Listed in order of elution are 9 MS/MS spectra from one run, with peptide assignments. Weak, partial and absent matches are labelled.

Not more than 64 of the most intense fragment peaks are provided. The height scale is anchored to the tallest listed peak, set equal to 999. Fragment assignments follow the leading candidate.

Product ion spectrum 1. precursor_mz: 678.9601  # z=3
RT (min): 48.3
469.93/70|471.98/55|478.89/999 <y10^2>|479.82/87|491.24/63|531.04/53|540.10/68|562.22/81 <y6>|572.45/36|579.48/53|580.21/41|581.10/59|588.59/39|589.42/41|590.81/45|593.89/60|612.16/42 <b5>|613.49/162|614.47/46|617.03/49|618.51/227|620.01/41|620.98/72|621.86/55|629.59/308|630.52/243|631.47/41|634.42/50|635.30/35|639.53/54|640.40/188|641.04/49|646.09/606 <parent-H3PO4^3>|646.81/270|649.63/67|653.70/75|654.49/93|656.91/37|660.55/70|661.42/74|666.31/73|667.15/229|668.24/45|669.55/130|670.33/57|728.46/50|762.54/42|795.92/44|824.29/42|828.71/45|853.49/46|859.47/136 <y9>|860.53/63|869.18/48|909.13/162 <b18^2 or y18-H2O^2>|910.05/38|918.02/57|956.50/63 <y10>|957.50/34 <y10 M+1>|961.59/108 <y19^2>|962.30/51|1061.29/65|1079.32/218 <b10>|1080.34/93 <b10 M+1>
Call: ISEDS(+79.97)N(+0.98)HGSAPPSLASDAAK
Conf.: about even, 55%
Neutral mass: 2033.858 Da

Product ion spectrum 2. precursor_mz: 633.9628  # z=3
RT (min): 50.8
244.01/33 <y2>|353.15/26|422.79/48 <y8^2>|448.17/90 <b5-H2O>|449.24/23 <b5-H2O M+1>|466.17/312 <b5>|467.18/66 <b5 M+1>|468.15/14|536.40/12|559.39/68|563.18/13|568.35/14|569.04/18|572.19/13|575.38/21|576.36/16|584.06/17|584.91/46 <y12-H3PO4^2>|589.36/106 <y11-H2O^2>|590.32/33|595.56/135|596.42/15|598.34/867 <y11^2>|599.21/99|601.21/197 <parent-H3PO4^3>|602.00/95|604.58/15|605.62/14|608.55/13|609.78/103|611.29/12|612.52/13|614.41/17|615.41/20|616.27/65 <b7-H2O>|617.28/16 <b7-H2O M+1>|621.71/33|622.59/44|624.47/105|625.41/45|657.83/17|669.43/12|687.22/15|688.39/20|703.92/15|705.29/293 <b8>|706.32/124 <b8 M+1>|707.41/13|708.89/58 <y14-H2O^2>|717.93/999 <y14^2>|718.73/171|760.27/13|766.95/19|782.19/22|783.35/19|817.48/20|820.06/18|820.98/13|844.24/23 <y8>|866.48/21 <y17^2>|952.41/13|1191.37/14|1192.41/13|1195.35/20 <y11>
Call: PAPTVPAAPSS(+79.97)PDATSEPK
Conf.: more likely than not, 65%
Other possibilities: PAPTVPAAPS(+79.97)SPDATSEPK [less likely, 30%]
The fragments leave the site open.
Neutral mass: 1898.867 Da

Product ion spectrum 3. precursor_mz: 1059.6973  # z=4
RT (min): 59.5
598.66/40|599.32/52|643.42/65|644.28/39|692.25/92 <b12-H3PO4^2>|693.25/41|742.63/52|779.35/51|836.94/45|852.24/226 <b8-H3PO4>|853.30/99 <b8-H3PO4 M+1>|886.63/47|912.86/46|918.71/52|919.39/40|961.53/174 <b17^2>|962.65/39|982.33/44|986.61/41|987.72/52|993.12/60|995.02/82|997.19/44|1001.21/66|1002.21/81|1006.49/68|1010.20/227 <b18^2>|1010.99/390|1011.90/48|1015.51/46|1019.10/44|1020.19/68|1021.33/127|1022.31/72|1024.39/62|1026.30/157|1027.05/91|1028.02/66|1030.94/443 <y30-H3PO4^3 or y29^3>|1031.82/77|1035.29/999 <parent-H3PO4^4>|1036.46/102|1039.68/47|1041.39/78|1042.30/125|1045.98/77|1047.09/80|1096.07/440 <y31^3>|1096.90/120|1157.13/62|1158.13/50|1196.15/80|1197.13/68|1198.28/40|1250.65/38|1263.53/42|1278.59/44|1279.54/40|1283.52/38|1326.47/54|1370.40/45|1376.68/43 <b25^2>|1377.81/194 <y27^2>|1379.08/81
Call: NTADHDES(+79.97)PPRT(+79.97)PTGNAPSSESDIDISSPNVSHDESIAK isolated at M+1
Conf.: about even, 40%
Other possibilities: NT(+79.97)ADHDESPPRT(+79.97)PTGNAPSSESDIDISSPNVSHDESIAK isolated at M+1 [less likely, 10%]; NT(+79.97)ADHDES(+79.97)PPRTPTGNAPSSESDIDISSPNVSHDESIAK isolated at M+1 [less likely, 5%]
The fragments leave the site open.
Neutral mass: 4234.760 Da (M+1 peak)

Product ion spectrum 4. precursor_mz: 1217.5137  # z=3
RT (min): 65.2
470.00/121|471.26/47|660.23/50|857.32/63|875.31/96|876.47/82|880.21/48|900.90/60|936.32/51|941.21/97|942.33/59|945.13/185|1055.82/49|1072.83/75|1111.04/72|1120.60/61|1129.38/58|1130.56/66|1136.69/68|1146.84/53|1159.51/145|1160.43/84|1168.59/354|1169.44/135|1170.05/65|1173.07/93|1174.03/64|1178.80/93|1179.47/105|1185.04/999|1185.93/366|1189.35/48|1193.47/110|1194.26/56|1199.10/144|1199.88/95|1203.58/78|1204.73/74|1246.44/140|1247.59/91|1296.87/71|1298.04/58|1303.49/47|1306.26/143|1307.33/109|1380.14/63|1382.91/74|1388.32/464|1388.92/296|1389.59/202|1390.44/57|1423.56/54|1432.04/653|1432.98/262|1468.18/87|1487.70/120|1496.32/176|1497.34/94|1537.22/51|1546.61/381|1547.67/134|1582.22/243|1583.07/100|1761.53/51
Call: unassigned
Neutral mass: 3649.519 Da

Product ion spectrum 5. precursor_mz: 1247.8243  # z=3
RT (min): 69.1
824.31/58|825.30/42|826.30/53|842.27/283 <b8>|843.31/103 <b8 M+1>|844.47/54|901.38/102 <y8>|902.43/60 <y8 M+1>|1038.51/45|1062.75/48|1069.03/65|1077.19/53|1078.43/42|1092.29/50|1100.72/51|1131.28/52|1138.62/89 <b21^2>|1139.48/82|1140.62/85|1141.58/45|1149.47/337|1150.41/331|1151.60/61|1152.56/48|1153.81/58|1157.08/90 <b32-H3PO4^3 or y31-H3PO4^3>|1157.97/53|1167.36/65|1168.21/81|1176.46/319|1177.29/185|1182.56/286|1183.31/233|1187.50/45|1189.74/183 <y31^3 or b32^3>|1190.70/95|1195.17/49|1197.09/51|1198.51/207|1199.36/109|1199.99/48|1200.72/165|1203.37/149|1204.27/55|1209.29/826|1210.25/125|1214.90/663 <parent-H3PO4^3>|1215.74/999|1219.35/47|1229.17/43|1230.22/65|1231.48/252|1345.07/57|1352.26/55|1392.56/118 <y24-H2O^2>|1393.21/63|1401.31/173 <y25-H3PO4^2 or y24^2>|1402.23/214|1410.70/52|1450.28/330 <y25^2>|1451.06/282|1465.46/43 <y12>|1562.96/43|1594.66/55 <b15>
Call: SSHQDATDPEALWGVHQTEADS(+79.97)TS(+79.97)EGPEDEAQR isolated at M+1
Conf.: about even, 40%
Other possibilities: SSHQDATDPEALWGVHQTEADST(+79.97)S(+79.97)EGPEDEAQR isolated at M+1 [less likely, 20%]; SSHQDATDPEALWGVHQTEADS(+79.97)T(+79.97)SEGPEDEAQR isolated at M+1 [less likely, 15%]; SSHQDATDPEALWGVHQT(+79.97)EADSTS(+79.97)EGPEDEAQR isolated at M+1 [less likely, 5%]
The fragments leave the site open.
Neutral mass: 3740.451 Da (M+1 peak)

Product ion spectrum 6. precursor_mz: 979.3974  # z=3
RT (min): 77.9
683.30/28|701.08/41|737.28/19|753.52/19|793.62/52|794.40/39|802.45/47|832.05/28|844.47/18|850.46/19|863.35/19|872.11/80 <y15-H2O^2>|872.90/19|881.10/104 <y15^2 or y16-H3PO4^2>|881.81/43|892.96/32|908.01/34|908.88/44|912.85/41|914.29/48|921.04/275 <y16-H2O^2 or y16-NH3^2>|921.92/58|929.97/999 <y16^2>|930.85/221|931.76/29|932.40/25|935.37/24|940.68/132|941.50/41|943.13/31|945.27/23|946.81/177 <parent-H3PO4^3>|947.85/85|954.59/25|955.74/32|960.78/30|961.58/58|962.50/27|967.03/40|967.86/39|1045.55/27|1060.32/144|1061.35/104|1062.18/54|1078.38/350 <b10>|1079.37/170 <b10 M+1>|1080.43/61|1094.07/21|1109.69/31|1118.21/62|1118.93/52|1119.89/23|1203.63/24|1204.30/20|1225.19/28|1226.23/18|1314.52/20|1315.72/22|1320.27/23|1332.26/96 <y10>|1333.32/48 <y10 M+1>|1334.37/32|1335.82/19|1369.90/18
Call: TEATQGLDYVPSAGTIS(+79.97)PTS(+79.97)S(+79.97)LEEDK
Conf.: about even, 40%
Other possibilities: TEATQGLDYVPSAGT(+79.97)IS(+79.97)PTSS(+79.97)LEEDK [less likely, 15%]; TEATQGLDYVPSAGTIS(+79.97)PT(+79.97)SS(+79.97)LEEDK [less likely, 15%]
The fragments leave the site open.
Neutral mass: 2935.170 Da

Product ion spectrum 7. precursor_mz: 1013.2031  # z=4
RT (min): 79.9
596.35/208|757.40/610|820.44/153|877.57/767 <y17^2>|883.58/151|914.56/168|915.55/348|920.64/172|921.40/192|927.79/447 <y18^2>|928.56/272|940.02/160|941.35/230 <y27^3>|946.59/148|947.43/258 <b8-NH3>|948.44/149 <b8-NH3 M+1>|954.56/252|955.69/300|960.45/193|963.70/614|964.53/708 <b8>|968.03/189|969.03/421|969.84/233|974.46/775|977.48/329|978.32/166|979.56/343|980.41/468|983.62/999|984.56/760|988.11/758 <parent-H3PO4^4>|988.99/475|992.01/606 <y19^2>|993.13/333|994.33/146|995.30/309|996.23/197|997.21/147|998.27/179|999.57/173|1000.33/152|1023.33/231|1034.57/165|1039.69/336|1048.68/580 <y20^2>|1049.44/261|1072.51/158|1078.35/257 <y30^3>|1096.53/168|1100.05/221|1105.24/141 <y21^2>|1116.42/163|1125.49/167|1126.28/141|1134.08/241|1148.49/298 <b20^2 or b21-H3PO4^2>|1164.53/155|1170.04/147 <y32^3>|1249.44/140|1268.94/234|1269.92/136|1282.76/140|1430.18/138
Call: NQEGLC(+57.02)DFPS(+79.97)PENSQGILQTPDIASPSADRPEGEGQK isolated at M+1
Conf.: about even, 50%
Other possibilities: NQEGLC(+57.02)DFPSPENS(+79.97)QGILQTPDIASPSADRPEGEGQK isolated at M+1 [less likely, 30%]; NQEGLC(+57.02)DFPSPEN(+0.98)S(+79.97)QGILQTPDIASPSADRPEGEGQK [less likely, 5%]
Neutral mass: 4048.783 Da (M+1 peak)

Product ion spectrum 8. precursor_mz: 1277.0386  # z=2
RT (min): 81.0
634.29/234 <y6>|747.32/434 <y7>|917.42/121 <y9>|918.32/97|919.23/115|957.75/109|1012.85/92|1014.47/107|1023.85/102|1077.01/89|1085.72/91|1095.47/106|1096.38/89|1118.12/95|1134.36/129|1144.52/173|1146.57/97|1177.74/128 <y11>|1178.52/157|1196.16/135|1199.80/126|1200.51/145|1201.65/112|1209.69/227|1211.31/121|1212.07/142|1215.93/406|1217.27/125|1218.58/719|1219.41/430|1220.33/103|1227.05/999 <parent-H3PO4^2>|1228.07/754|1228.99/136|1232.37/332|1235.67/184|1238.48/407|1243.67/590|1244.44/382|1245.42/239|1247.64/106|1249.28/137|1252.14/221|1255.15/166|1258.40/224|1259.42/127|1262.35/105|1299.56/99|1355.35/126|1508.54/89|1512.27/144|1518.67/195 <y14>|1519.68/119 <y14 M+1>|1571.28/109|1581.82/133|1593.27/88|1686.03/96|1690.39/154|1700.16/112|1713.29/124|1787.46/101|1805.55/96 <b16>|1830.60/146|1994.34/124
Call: YVEDTDGSS(+79.97)PEDLM(+15.99)AVLTGAEEK isolated at M+1
Conf.: more likely than not, 75%
Other possibilities: YVEDTDGS(+79.97)SPEDLM(+15.99)AVLTGAEEK isolated at M+1 [less likely, 10%]
The fragments leave the site open.
Neutral mass: 2552.063 Da (M+1 peak)

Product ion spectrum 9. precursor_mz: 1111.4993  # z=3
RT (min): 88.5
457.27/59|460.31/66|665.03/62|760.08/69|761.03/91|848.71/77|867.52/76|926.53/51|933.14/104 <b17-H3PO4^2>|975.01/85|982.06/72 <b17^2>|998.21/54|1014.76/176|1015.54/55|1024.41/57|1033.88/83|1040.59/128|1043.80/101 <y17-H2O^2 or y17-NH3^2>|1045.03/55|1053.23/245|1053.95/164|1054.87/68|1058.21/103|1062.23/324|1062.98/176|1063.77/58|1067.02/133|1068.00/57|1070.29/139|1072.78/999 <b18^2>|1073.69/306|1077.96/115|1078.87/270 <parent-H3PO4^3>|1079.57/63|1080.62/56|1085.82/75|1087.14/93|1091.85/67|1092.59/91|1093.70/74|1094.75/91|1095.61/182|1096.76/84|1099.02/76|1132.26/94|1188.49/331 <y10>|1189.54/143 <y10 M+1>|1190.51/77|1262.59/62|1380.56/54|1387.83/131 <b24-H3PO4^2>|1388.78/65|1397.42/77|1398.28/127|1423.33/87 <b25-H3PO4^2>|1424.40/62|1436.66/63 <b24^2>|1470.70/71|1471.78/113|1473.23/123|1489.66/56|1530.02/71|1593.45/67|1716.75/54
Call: KLES(+79.97)PPPSTNPFLEDETT(+79.97)PEMEELALEK isolated at M+1
Conf.: about even, 45%
Other possibilities: KLESPPPS(+79.97)TNPFLEDETT(+79.97)PEMEELALEK isolated at M+1 [less likely, 10%]; KLESPPPST(+79.97)NPFLEDETT(+79.97)PEMEELALEK isolated at M+1 [less likely, 5%]
The fragments leave the site open.
Neutral mass: 3331.476 Da (M+1 peak)

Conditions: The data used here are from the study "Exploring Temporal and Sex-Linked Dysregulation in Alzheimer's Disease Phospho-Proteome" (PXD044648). The sample is from Mus musculus. Recorded for this sample: material: hippocampus; time: 9 months of age; extract: TiO2-enriched phosphopeptides. The sample was digested using trypsin. The measurements used LTQ Orbitrap Elite as the mass spectrometer and CID for fragmentation. Fragment m/z values are accurate only to about 0.5.